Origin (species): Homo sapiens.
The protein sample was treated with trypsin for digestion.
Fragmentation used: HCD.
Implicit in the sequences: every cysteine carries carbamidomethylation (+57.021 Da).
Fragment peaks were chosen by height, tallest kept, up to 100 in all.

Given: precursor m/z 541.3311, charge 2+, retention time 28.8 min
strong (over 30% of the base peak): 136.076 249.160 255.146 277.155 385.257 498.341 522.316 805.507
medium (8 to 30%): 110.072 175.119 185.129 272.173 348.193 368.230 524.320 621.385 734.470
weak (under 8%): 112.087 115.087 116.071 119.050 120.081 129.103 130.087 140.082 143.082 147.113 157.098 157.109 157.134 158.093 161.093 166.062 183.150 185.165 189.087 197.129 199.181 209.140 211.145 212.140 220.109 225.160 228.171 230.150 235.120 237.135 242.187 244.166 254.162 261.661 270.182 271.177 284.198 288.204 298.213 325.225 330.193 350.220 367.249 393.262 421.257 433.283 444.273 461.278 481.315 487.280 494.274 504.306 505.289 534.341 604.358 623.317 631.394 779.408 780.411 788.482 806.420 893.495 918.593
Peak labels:
175.119	y1 +R
288.204	y2 +L
385.257	y3 +P
522.316	y4 +H
261.661	y4++
621.385	y5 +V
734.470	y6 +I
805.507	y7 +A
918.593	y8 +L
277.155	b2 +YL
348.193	b3 +A
461.278	b4 +I
157.109	y1-H2O
158.093	y1-NH3
271.177	y2-NH3
367.249	y3-H2O
368.230	y3-NH3
504.306	y4-H2O
505.289	y4-NH3
604.358	y5-NH3
788.482	y7-NH3
249.160	a2
433.283	a4
157.134	int. LA-CO
183.150	int. PL-CO
185.129	int. LA
209.140	int. VH-CO
211.145	int. PL
235.120	int. HP
237.135	int. VH
284.198	int. AIV
298.213	int. LAI
350.220	int. IVH
421.257	int. AIVH
110.072	imm(H)
112.087	imm(R-NH3)
136.076	imm(Y)
Match: YLAIVHPLR
ID confidence: low, 50%
Close rivals: YLALVHPLR [low, 50%]